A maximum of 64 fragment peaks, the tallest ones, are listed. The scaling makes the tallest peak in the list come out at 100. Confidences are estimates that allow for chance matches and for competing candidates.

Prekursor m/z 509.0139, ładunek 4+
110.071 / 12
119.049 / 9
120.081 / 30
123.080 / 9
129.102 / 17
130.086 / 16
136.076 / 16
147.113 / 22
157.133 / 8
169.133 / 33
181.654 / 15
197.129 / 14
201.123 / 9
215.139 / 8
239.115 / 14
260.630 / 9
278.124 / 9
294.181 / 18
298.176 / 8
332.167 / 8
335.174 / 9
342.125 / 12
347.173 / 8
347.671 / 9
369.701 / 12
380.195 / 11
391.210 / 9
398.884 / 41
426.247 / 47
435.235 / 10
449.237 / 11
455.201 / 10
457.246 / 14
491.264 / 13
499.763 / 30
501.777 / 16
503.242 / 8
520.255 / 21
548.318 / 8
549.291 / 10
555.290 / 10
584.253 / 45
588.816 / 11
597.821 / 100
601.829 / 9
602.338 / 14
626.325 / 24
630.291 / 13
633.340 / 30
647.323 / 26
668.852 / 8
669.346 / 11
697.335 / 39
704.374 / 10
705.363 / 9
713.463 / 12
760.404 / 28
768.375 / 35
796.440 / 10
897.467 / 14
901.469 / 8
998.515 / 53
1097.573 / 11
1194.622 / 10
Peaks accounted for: y9++ 597.821, y7 998.515, b5 584.253, y9+++ 398.884, b6 697.335, b7 768.375, int. PV-CO 169.133, immonium F 120.081, y7++ 499.763, y10++ 633.340, y5 760.404, y4 647.323, y1 147.113, b5-CH4SO 520.255, y2 294.181, y1-H2O 129.102, immonium Y 136.076, y1-NH3 130.086, int. TH 239.115, y3 457.246, int. PV 197.129, y6 897.467, y4-NH3 630.291, b3 342.125, immonium H 110.071, y6++ 449.237, y8 1097.573, int. HIE 380.195, y9-H2O++ 588.816, a6 669.346, b7-CH4SO 704.374, int. PVTH 435.235, b4 455.201, y9 1194.622, y8++ 549.291, b3-CH4SO 278.124, b4-CH4SO 391.210, int. VT 201.123, y11++ 668.852, int. PVT 298.176, int. PVTHI 548.318
Possible sequences: {"M(ox)GHIELAAPVTHIW(kyn)YFK": "fairly high, 90%"}
Molecular formula: C96H141N23O24S; Calculated mass: 2032.0241 Da; Matched intensity: 75%; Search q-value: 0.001; Protein: DNA-directed RNA polymerase subunit beta' (rpoC, P9WGY7); Position in protein: 92-108; Stretches of unproven order: M1-H3

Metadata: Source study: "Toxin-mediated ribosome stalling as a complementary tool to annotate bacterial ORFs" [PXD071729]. The specimen is from Mycobacterium tuberculosis H37Rv. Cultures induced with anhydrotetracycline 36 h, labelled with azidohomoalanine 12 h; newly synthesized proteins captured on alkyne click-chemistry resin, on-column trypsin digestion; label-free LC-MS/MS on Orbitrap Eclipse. The proteins were cleaved with trypsin. Spectra were acquired on Orbitrap Eclipse.